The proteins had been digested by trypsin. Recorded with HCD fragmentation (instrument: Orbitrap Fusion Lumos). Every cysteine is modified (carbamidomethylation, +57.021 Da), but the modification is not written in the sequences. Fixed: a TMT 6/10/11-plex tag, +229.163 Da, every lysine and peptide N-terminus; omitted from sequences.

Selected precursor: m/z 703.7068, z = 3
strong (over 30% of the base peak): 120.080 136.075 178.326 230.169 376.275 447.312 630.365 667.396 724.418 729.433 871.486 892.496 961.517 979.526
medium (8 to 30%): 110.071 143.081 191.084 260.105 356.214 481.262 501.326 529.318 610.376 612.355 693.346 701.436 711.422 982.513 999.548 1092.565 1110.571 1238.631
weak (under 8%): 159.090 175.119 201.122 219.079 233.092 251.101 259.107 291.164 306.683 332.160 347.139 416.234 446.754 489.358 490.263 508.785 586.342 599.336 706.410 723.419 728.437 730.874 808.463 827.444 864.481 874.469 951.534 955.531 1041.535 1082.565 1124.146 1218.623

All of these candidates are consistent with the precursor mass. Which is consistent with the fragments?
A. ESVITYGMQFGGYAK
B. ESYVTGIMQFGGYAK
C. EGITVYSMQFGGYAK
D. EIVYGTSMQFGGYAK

(C)
Matches among the b and y ions: 10 for A, 10 for B, 15 for C and 11 for D.

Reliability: very high, 99%
Assigned peaks:
376.275,y1
447.312,y2
610.376,y3
667.396,y4
724.418,y5
871.486,y6
999.548,y7
416.234,b2
529.318,b3
630.365,b4
729.433,b5
892.496,b6
979.526,b7
1110.571,b8
1238.631,b9
982.513,y7-NH3
612.355,b4-H2O
711.422,b5-H2O
961.517,b7-H2O
1092.565,b8-H2O
501.326,a3
701.436,a5
951.534,a7
191.084,int(SM-CO)
201.122,int(TV)
219.079,int(SM)
233.092,int(YS-H2O)
251.101,int(YS)
260.105,int(MQ)
347.139,int(SMQ)
120.080,immonium F
136.075,immonium Y
230.169,whole tag